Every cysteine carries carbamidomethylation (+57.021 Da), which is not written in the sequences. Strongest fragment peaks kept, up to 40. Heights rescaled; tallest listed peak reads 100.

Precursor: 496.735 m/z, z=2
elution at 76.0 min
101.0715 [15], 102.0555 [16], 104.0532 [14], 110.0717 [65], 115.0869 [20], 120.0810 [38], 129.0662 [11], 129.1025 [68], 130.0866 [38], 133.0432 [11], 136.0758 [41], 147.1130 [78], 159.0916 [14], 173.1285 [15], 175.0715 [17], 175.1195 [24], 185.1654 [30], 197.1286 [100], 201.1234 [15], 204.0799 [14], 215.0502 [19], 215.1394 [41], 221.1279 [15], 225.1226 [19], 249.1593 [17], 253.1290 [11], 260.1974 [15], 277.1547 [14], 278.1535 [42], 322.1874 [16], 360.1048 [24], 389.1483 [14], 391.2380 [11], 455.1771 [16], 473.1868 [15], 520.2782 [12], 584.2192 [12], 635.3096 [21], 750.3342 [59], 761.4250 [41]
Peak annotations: 147.1130 = y1, 129.1025 = y1-H2O, 750.3342 = y6, 278.1535 = y2, 215.1394 = a2, 130.0866 = y1-NH3, 360.1048 = int DDE, 635.3096 = y5, 225.1226 = b2-H2O, 102.0555 = a1, 455.1771 = b4-H2O, 473.1868 = b4, 104.0532 = imm(M), 520.2782 = y4, 584.2192 = b5-H2O, 391.2380 = y3
Proposed peptide: ELDDELMK
Chance of being right: 99%
Modifications: none
Chemical formula: C41H69N9O17S
Theoretical neutral mass: 991.4532 Da
Explained intensity: 45%
Bonds covered: 6 of 7
Source protein: Ketimine reductase mu-crystallin (CRYM, Q14894)
Location: 235-242
Taxon: Homo sapiens
Residues the ladder does not order: E1-L2

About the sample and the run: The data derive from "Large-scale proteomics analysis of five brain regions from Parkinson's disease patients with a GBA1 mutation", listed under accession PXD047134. The sample comes from Homo sapiens. Sample conditions: material: brain tissue; clinical group: idiopathic Parkinson's disease. The enzyme used for digestion was trypsin. Tandem mass spectra were obtained on Q Exactive HF by means of HCD fragmentation.